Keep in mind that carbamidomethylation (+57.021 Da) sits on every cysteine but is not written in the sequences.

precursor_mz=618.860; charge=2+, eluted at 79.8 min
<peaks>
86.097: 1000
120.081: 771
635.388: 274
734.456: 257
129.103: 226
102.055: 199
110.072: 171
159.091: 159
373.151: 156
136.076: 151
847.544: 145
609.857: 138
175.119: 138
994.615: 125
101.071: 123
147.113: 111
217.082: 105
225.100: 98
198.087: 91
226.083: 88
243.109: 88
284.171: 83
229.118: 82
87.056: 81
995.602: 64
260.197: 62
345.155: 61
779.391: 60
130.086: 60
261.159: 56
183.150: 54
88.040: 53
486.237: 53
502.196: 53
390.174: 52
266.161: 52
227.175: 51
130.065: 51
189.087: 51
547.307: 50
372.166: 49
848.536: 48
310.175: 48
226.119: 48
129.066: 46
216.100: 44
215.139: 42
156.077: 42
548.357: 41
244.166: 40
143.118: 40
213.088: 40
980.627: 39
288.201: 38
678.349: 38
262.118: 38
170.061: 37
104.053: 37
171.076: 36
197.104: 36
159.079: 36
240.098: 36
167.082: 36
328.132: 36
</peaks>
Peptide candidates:
1. QNFLVSFLLR (very strong, 99%)
Mods: none
Elemental formula: C59H93N15O14
Calculated monoisotopic mass: 1235.7026 Da
Matched intensity: 57%
Bond coverage: 7 of 9
Measured neutral mass: 1235.705 Da
Fragment annotation: 86.097: immonium L/I, 87.056: immonium N, 101.071: a1, 120.081: immonium F, 175.119: y1, 225.100: b2-H2O, 226.083: b2-NH3, 227.175: int LL, 243.109: b2, 261.159: int FL, 262.118: int NF, 288.201: y2, 372.166: b3-H2O, 373.151: b3-NH3, 390.174: b3, 486.237: b4-NH3, 548.357: y4, 609.857: parent-H2O²⁺, 635.388: y5, 734.456: y6, 847.544: y7, 994.615: y8

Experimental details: Digestion: trypsin. For these spectra the fragmentation method was HCD.